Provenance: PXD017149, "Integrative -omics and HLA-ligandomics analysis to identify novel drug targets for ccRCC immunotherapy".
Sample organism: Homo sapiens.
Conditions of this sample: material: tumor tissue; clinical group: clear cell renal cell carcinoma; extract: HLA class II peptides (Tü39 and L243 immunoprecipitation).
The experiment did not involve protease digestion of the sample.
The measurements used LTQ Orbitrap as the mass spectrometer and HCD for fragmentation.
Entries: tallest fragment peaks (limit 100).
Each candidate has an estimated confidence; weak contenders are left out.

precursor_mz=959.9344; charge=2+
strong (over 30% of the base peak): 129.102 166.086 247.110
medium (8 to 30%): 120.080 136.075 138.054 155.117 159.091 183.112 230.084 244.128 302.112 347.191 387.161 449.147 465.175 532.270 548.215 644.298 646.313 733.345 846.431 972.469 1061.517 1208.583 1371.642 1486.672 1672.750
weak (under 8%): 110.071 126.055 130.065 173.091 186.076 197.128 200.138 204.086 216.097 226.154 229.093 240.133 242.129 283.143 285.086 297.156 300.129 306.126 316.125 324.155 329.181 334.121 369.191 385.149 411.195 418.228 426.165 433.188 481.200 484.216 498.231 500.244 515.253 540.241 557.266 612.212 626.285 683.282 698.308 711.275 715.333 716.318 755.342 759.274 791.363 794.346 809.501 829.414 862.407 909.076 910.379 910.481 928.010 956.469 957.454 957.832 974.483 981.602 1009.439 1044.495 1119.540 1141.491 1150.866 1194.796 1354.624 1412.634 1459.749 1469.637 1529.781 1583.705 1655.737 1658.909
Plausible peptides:
  VM[Oxidation]WDYFSQLSNNAKEA | 0.99
Elemental formula: C85H123N21O28S
Calculated mass: 1917.8567 Da
Mass error: -1.3 ppm
Cleavages seen: 12 of 15
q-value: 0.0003
Source protein: Apolipoprotein A-IV (APOA4, P06727)
Position in protein: 30-45
Taxon: Homo sapiens
Order taken from the database: V1-M2, K14-A16
Peak annotations:
ion	m/z
y3	347.191
y4	418.228
y5	532.270
y6	646.313
y7	733.345
y8	846.431
y9	974.483
y10	1061.517
y11	1208.583
y12	1371.642
y13	1486.672
y14	1672.750
b2	247.110
b3	433.188
b4	548.215
b5	711.275
y3-H2O	329.181
y7-H2O	715.333
y7-NH3	716.318
y9-H2O	956.469
y9-NH3	957.454
y10-NH3	1044.495
y12-NH3	1354.624
y13-NH3	1469.637
y14-NH3	1655.737
b2-CH4SO	183.112
b3-CH4SO	369.191
b4-CH4SO	484.216
b6-CH4SO	794.346
b8-CH4SO	1009.439
a5	683.282
int(AK)	200.138
int(SQ)	216.097
int(NN)	229.093
int(NNA)	300.129
int(WD)	302.112
int(M[Oxidation]W-CO)	306.126
int(SNN)	316.125
int(M[Oxidation]W)	334.121
int(SNNA)	387.161
int(DYF)	426.165
int(M[Oxidation]WD)	449.147
int(WDY)	465.175
int(M[Oxidation]WDY)	612.212
immonium F	120.080
immonium Y	136.075
immonium W	159.091